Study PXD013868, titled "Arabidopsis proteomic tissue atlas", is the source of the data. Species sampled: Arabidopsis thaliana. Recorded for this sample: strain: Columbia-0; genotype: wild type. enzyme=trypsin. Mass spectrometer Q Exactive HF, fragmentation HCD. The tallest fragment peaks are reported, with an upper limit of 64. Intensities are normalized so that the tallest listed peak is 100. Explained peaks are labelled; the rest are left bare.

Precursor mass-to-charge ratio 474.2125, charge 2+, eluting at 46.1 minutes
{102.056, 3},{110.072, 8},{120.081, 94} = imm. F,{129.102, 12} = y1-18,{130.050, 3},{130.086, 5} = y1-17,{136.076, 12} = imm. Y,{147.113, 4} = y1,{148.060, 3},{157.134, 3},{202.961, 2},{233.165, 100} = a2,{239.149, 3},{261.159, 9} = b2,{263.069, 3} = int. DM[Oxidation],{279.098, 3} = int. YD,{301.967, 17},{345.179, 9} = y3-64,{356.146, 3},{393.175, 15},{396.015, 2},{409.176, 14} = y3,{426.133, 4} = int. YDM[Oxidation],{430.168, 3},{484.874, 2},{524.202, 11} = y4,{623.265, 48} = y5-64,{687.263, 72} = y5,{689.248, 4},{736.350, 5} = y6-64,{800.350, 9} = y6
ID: FIYDM[Oxidation]DK [secure]
Mods: oxidation on M5 | Formula: C43H62N8O14S | Error: -0.2 ppm | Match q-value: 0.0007 | From protein: Acetyl-coenzyme A carboxylase carboxyl transferase subunit beta, chloroplastic (accD, P56765) | Residues: 41-47 | Organism: Arabidopsis thaliana | Order not shown by the fragments: M5-D6